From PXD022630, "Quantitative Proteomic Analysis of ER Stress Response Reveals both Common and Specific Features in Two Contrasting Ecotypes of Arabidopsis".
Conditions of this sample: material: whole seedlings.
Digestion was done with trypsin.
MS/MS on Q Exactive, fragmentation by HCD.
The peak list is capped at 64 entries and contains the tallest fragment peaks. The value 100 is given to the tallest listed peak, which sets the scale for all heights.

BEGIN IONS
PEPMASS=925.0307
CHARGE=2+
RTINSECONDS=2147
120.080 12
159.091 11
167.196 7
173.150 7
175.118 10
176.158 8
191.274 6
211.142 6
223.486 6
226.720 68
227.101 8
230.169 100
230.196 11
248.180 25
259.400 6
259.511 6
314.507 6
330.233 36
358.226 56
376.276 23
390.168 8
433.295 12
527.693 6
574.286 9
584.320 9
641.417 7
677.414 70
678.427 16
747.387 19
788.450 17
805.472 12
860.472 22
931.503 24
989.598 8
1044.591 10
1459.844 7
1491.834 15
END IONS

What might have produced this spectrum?
(+229.16)-QPEYLAIQPFGK(+229.16) [0.99]

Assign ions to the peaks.
120.08,imm F
227.10,int PE
230.17,cleaved tag
330.23,a1
358.23,b1
376.28,y1
390.17,int PEY
433.30,y2
574.29,int PEYLA
584.32,b3
677.41,y4
678.43,y4 isotope
747.39,b4
788.45,y5-NH3
805.47,y5
860.47,b5
931.50,b6
989.60,y7
1044.59,b7
1491.83,y11